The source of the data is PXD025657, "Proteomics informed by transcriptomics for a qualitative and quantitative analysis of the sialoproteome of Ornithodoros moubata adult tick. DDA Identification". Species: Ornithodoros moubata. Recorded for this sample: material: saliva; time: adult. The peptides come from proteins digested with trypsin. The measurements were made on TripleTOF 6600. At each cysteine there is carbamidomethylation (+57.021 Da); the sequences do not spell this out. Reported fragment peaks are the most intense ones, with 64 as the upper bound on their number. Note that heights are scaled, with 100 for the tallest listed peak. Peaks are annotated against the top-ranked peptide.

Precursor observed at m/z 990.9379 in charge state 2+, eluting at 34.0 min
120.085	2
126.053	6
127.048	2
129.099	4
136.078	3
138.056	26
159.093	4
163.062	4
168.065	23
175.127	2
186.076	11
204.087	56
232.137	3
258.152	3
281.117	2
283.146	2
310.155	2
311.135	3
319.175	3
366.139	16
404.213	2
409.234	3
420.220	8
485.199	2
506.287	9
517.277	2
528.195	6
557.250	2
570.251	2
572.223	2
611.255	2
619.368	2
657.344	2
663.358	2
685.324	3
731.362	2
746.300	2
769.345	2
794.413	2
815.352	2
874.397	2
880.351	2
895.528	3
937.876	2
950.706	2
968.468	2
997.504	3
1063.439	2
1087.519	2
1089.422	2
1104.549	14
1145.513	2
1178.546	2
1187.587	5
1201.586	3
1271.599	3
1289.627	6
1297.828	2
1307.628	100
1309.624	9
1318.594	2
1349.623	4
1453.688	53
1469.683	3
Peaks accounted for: 1307.628 (Y1); 204.087 (HexNAc oxonium); 1453.688 (Y1+Fuc); 138.056 (HexNAc fragment oxonium); 168.065 (HexNAc-2H2O oxonium); 366.139 (HexHexNAc oxonium); 1104.549 (Y0); 186.076 (HexNAc-H2O oxonium); 420.220 (y4); 528.195 (Hex2HexNAc oxonium); 136.078 (imm. Y); 311.135 (b2); 258.152 (y5-H2O^2+); 685.324 (b5); 232.137 (y2); 319.175 (y3); 769.345 (b6-NH3); 283.146 (a2); 794.413 (y7)
What it could be:
1) YFFN(HexNAc2Hex2Fuc1)ITSGR | 90%
Protein: MGC68843 protein (A0A1Z5LC78)
Position in protein: 43-51
Protein's organism: Ornithodoros moubata
Order taken from the database: Y1-F2, F3-I5, G8-R9